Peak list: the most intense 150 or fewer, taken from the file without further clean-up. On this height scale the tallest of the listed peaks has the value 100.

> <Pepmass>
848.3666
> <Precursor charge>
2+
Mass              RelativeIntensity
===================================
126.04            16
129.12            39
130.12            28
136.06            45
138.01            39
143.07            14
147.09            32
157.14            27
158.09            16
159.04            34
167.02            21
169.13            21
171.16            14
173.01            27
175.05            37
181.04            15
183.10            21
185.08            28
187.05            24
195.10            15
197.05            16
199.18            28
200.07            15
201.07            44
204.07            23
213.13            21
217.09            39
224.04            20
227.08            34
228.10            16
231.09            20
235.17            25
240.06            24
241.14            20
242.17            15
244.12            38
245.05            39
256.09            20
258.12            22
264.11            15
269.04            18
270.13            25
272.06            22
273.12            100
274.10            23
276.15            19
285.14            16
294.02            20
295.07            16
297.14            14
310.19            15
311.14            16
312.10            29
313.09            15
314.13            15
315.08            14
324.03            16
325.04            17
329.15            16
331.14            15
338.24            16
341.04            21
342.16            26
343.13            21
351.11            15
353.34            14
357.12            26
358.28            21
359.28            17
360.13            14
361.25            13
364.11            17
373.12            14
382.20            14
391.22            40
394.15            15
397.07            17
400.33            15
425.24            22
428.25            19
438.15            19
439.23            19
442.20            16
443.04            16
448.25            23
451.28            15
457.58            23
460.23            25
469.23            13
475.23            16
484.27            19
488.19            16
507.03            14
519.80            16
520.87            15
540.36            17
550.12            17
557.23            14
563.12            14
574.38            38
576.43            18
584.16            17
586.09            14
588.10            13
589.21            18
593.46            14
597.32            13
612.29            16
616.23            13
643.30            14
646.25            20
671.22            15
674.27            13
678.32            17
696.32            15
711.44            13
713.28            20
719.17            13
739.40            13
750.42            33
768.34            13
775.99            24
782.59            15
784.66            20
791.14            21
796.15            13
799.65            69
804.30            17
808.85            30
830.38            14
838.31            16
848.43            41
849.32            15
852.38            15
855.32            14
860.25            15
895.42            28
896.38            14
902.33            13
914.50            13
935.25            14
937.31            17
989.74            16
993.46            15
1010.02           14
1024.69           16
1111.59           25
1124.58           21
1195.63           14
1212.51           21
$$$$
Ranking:
  TGNITSEGTYNS(+79.97)PFK | 0.90
  TGNITSEGT(+79.97)YNSPFK | 0.05
Positional isomers that this scan does not fully resolve.
Molecular formula: C70H107N18O29P; Monoisotopic mass: 1694.7189 Da; Mass error: -0.1 ppm; Explained intensity: 21%; Cleavages seen: 5 of 14; Protein match: Peroxisomal acyl-coenzyme A oxidase 3 (Acox3, Q9EPL9); Protein positions: 277-291; Taxon: Mus musculus; Order not fixed by the main ion series: T1-G2, I4-E7, G8-S12, P13-F14
Annotation, assuming the first: 273.12 [b3] | 799.65 [p-H3PO4^2] | 136.06 [Imm-Y] | 391.22 [y3] | 129.12 [y1-H2O] | 245.05 [a3] | 574.38 [b6 or y5-H3PO4] | 159.04 [b2] | 147.09 [y1] | 895.42 [y8-H3PO4] | 460.23 [y4-H3PO4] | 1111.59 [y10-H3PO4] | 1212.51 [y11-H3PO4] | 256.09 [b3-NH3] | 276.15 [y2-H2O] | 838.31 [y7-H3PO4] | 993.46 [y8] | 896.38 [y8-H3PO4 isotope] | 557.23 [b6-NH3] | 469.23 [b5-H2O]

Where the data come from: In terms of species, the sample is from Mus musculus. The mass spectrometer was Orbitrap Fusion Lumos. Expect fragment mass errors of up to 0.5 m/z.